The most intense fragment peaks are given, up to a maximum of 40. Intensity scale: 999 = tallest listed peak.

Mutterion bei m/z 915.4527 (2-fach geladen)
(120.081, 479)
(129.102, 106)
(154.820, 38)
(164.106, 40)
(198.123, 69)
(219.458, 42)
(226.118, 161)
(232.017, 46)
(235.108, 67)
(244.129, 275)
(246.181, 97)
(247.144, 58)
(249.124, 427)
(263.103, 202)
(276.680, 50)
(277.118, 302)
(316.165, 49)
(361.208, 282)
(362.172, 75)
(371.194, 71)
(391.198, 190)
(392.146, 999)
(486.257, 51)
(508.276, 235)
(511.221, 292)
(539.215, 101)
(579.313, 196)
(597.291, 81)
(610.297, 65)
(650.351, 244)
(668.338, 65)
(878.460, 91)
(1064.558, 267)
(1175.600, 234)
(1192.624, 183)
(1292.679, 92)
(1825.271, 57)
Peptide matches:
- FEDFVQSVDIAAFN[Deamidated]KV (almost certain, 99%)
Modifications: deamidation on N14
Intensity explained: 84%
Bonds covered: 11 of 15
Source protein: Probable elongation factor 1-delta isoform X1 (LOC113496314, A0A7E5VSF0)
Taxon: Trichoplusia ni
Precursor neutral mass: 1828.891 Da
Residues whose order the peaks leave open: F1-E2, S7-V8, D9-I10, K15-V16
What each peak is: b3 at 392.146; imm F at 120.081; a2 at 249.124; b2 at 277.118; a4 at 511.221; y3 at 361.208; internal N[Deamidated]K at 244.129; y10 at 1064.558; y6 at 650.351; y4 at 508.276; y11-NH3 at 1175.600; internal DF at 263.103; y5 at 579.313; internal FN[Deamidated]K at 391.198; y11 at 1192.624; b4 at 539.215; y2 at 246.181; y8 at 878.460; internal DFV at 362.172; internal DIAA at 371.194; internal DF-CO at 235.108; internal FV at 247.144

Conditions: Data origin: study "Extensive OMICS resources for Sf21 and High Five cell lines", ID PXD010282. Organisms in this study: Spodoptera frugiperda and Trichoplusia ni. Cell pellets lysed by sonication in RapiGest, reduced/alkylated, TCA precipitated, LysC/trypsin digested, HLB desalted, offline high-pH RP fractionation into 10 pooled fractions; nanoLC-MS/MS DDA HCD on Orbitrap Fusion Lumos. The sample: strain: High Five; material: cells; extract: tryptic peptides, high pH reversed-phase prefractionated; method: MaxQuant Andromeda peak list, HCD FTMS. The proteins had been digested by trypsin. The peak lists were processed by MaxQuant, which moves fragments of known charge to their 1+ m/z.